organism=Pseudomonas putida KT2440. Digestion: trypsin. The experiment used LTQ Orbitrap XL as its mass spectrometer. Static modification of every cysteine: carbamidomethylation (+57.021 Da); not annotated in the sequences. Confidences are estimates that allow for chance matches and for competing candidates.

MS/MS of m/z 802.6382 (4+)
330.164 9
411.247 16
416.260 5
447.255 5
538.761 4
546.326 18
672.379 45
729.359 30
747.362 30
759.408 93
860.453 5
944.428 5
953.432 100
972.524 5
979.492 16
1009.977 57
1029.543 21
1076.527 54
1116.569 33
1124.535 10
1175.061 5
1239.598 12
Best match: EGDKFAVLTDILGDEDHLGDMDFKVAGTAK
Reliability: high
Theoretical neutral mass: 3206.5442 Da
Error: -6.4 ppm
Matched intensity: 60%
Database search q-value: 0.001
Species: Pseudomonas putida
Observed mass: 3206.524 Da
Stretches of unproven order: E1-V7, T9-D10, G13-L18, G19-D22, F23-K24, A26-K30
Matched peaks: [(953.432, "y18++"), (1009.977, "y19++"), (1076.527, "b10"), (747.362, "b7"), (729.359, "b7-H2O"), (546.326, "y6"), (411.247, "y8++"), (1239.598, "y12"), (330.164, "int. LTD"), (944.428, "y18-H2O++"), (860.453, "b8"), (447.255, "y5"), (538.761, "b10++")]